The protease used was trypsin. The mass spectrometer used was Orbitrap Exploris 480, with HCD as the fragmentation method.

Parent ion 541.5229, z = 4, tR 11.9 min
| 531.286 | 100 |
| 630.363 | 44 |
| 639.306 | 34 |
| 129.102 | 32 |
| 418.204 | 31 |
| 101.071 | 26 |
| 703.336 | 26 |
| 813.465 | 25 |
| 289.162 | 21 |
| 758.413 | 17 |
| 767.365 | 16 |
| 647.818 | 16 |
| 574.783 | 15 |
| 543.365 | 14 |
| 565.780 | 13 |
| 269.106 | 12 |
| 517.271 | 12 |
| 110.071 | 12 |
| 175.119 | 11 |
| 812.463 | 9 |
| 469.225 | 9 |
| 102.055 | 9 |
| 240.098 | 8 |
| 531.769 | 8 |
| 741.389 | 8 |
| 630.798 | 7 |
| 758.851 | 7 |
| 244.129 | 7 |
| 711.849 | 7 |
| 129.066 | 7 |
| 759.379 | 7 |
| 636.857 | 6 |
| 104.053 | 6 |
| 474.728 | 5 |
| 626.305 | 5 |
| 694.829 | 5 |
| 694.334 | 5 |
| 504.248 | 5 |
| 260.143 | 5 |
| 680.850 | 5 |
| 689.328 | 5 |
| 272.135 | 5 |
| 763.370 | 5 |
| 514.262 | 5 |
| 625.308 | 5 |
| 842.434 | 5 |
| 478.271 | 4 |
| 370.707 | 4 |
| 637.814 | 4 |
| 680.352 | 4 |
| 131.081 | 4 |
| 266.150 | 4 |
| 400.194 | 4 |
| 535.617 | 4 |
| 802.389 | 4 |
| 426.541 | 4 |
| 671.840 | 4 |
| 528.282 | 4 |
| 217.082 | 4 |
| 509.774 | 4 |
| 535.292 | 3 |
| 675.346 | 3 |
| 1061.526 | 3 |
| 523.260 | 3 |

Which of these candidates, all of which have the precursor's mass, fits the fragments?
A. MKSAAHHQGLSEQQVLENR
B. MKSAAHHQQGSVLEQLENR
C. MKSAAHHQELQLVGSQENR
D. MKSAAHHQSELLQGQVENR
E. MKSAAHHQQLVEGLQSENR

Option A. Tally of matched b and y ions: 17 for A, 8 for B, 6 for C, 7 for D and 7 for E.

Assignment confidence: confident, 98%
Assignments:
| m/z | ion |
|---|---|
| 101.071 | imm(Q) |
| 102.055 | imm(E) |
| 104.053 | imm(M) |
| 110.071 | imm(H) |
| 175.119 | y1 |
| 217.082 | SE internal |
| 260.143 | b2 |
| 266.150 | y4++ |
| 272.135 | y2-NH3 |
| 289.162 | y2 |
| 370.707 | y6-H2O++ |
| 400.194 | b4-H2O |
| 426.541 | b12+++ |
| 469.225 | b13+++ |
| 474.728 | b9++ |
| 514.262 | y4-NH3 |
| 531.286 | y4 |
| 565.780 | b11-H2O++ |
| 574.783 | b11++ |
| 626.305 | b6 |
| 630.363 | y5 |
| 630.798 | b12-NH3++ |
| 639.306 | b12++ |
| 694.334 | b13-H2O++ |
| 694.829 | b13-NH3++ |
| 703.336 | b13++ |
| 741.389 | y6-NH3 |
| 758.413 | y6 |
| 758.851 | b14-NH3++ |
| 763.370 | b7 |
| 767.365 | b14++ |
| 1061.526 | b10 |